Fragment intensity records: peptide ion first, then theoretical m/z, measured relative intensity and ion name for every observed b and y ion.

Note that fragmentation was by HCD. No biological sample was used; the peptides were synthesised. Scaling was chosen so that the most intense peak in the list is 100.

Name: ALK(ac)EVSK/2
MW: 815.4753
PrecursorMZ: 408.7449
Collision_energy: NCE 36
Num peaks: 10
147.113 42 y1
185.128 19 b2
234.145 96 y2
316.684 6 y5 2+
333.213 64 y3
355.234 20 b3
373.226 7 y6 2+
462.256 45 y4
632.361 100 y5
745.445 13 y6

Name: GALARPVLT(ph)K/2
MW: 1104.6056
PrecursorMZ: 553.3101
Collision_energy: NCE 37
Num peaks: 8
129.066 18 b2
147.113 49 y1
242.150 28 b3
283.674 5 b6 2+
313.187 5 b4
469.288 55 b5
665.409 100 b7
778.493 96 b8

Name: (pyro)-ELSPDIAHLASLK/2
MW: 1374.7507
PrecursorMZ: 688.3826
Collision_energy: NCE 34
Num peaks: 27
147.113 34 y1
225.123 9 b2
260.197 13 y2
312.155 16 b3
334.708 5 y6 2+
347.229 21 y3
370.227 3 y7 2+
409.208 5 b4
418.266 27 y4
426.769 12 y8 2+
484.282 7 y9 2+
524.235 24 b5
531.350 24 y5
532.809 100 y10 2+
576.325 23 y11 2+
637.319 6 b6
668.409 35 y6
708.356 4 b7
739.446 53 y7
845.415 10 b8
852.530 16 y8
958.499 6 b9
967.557 15 y9
1029.536 6 b10
1064.610 17 y10
1116.568 6 b11
1151.642 2 y11

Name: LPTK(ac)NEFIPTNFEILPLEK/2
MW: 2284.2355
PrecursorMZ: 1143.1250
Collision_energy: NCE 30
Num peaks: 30
147.113 3 y1
211.144 10 b2
276.155 9 y2
312.192 4 b3
389.239 3 y3
482.297 11 b4
486.292 100 y4
596.340 10 b5
599.376 27 y5
712.460 7 y6
722.877 5 b12 2+
725.383 16 b6
841.503 5 y7
845.459 3 y14 2+
872.451 30 b7
985.535 45 b8
987.533 2 y16 2+
988.571 4 y8
1086.583 3 y18 2+
1102.614 2 y9
1203.662 2 y10
1297.679 1 b11
1300.715 70 y11
1413.799 10 y12
1560.867 6 y13
1573.790 3 b13
1686.874 2 b14
1689.910 2 y14
1799.958 2 b15
1803.953 3 y15

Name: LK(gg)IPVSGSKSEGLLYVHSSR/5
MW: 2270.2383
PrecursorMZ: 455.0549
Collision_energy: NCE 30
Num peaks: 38
175.119 8 y1
243.625 36 y4 2+
262.151 7 y2
283.687 10 b4 2+
293.159 19 y5 2+
349.183 42 y3
356.229 34 b2
374.690 24 y6 2+
416.551 1 y11 3+
431.233 17 y7 2+
459.249 6 y12 3+
469.313 74 b3
486.242 100 y4
487.775 2 y8 2+
488.260 9 y13 3+
507.267 15 y14 3+
516.285 12 y9 2+
536.278 87 y15 3+
556.327 1 b10 2+
566.366 22 b4
569.300 12 y16 3+
580.807 6 y10 2+
585.310 61 y5
601.651 9 y17 3+
624.323 20 y11 2+
665.434 7 b5
688.370 6 y12 2+
731.886 2 y13 2+
748.374 57 y6
760.397 4 y14 2+
803.913 14 y15 2+
853.447 2 y16 2+
861.458 20 y7
958.515 2 y18 2+
974.542 1 y8
1031.563 5 y9
1160.606 1 y10
1247.638 5 y11

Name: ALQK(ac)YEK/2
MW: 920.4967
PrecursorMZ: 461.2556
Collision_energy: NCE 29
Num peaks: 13
147.113 16 y1
185.128 33 b2
242.150 5 b4 2+
276.155 11 y2
313.187 5 b3
369.195 10 y5 2+
425.737 21 y6 2+
439.219 28 y3
483.293 4 b4
609.324 54 y4
646.356 1 b5
737.383 100 y5
850.467 10 y6

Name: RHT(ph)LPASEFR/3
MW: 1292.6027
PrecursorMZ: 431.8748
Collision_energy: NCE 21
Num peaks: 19
147.587 1 b2 2+
175.119 1 y1
238.094 2 b3 2+
269.635 1 y4 2+
294.167 14 b2
294.636 8 b4 2+
322.187 9 y2
343.163 6 b5 2+
353.680 100 y6 2+
378.681 9 b6 2+
410.222 6 y7 2+
422.197 1 b7 2+
451.230 5 y3
475.181 6 b3
538.262 32 y4
588.265 10 b4
609.299 24 y5
706.352 38 y6
819.436 2 y7

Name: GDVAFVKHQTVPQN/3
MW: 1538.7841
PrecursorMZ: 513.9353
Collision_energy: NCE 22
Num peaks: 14
133.061 52 y1
173.056 6 b2
261.119 2 y2
272.124 8 b3
343.161 4 b4
358.172 12 y3
542.283 3 b10 2+
591.817 48 b11 2+
599.322 3 y10 2+
634.841 12 y11 2+
640.343 13 b12 2+
684.375 6 y12 2+
704.373 100 b13 2+
1182.627 2 b11

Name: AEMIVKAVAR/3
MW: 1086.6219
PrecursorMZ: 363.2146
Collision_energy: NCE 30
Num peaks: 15
175.119 22 y1
201.087 40 b2
246.156 13 y2
272.682 24 y5 2+
322.216 24 y6 2+
332.127 8 b3
345.224 22 y3
378.758 19 y7 2+
416.262 100 y4
444.278 31 y8 2+
445.212 1 b4
508.800 8 y9 2+
544.357 95 y5
643.425 90 y6
756.509 18 y7